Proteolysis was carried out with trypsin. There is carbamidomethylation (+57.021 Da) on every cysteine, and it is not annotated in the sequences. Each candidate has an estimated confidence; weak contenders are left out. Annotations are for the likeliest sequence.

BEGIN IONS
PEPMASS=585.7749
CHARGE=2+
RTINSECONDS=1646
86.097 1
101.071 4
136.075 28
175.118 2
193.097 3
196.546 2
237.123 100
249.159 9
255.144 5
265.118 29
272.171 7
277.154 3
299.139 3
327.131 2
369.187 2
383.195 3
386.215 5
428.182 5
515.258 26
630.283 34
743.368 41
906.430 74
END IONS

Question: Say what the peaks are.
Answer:
| m/z | ion |
|---|---|
| 175.118 | y1 +R |
| 272.171 | y2 +P |
| 386.215 | y3 +N |
| 515.258 | y4 +E |
| 630.283 | y5 +D |
| 743.368 | y6 +L |
| 906.430 | y7 +Y |
| 265.118 | b2 +TY |
| 428.182 | b3 +Y |
| 255.144 | y2-NH3 |
| 369.187 | y3-NH3 |
| 237.123 | a2 |
| 249.159 | int(YL-CO) |
| 277.154 | int(YL) |
| 299.139 | int(YY-CO) |
| 327.131 | int(YY) |
| 86.097 | L/I immonium |
| 136.075 | Y immonium |

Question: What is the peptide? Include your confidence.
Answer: TYYLDENPR
Confidence: 0.99